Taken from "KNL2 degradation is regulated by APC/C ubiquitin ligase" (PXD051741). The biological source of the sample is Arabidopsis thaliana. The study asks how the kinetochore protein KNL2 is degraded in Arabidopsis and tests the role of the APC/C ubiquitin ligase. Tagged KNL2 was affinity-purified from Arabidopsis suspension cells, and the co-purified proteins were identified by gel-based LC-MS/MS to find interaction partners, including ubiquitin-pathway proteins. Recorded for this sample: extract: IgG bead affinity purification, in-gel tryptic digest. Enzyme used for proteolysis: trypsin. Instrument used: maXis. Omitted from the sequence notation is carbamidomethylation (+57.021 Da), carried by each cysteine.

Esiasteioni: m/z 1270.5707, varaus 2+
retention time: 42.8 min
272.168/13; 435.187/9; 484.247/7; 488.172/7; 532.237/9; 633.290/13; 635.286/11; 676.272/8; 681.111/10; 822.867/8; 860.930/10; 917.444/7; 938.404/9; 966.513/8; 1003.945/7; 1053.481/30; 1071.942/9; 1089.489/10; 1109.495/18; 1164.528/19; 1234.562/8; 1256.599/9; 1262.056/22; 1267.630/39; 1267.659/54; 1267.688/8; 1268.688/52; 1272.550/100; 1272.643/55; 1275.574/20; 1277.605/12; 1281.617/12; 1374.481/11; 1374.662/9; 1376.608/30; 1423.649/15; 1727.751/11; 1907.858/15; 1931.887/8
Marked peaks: y(2) +PR = 272.168, y(12) = 1164.528, y(15) +AST = 1423.649, y(20) = 1907.858, y(22)^2 +PT = 1053.481, b(4) = 435.187, b(5) +P = 532.237, b(6) +T = 633.290, b(13) = 1275.574, b(14) +T = 1376.608, y(5)-NH3 = 484.247, p-NH3^2 = 1262.056
Candidates, best first:
1. AYEAPTPGSGWASTPGGSYSDAGTPR [very likely]
Modified residues: none
Formula: C110H158N30O40
Precursor error: +0.7 ppm
Share of listed intensity explained: 28%
Cleavages seen: 7 of 25
Protein match: Putative transcription elongation factor SPT5 homolog 1 (At4g08350, Q9STN3)
Measured neutral mass: 2539.127 Da
Stretches of unproven order: A1-A4, P7-W11, A12-S13, P15-T24, P25-R26